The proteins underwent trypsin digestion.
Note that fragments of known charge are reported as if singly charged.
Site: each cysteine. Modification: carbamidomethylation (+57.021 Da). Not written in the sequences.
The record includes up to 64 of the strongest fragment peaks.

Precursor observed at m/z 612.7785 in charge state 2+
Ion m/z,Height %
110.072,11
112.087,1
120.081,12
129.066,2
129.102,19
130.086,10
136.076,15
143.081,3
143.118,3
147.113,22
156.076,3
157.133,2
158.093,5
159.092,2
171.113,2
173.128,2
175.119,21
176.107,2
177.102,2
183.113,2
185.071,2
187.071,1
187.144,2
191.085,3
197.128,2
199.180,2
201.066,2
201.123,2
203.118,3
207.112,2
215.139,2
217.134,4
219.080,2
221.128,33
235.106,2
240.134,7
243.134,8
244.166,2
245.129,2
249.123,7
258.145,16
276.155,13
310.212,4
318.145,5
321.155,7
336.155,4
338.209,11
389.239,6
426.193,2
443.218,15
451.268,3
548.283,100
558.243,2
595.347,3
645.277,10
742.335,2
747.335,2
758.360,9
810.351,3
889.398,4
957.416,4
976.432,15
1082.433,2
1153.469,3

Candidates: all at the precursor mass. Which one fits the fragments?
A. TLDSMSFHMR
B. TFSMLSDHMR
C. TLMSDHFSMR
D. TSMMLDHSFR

Answer: B
Matched b and y ions: 3 for A, 9 for B, 2 for C and 1 for D.

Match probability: 99%
Ions assigned:
- 221.128: a2
- 175.119: y1
- 976.432: y8
- 443.218: y3
- 120.081: imm F
- 110.072: imm H
- 645.277: y5
- 758.360: y6
- 249.123: b2
- 318.145: b3-H2O
- 158.093: y1-NH3
- 336.155: b3
- 889.398: y7
- 426.193: y3-NH3
- 558.243: y4
- 112.087: imm R-NH3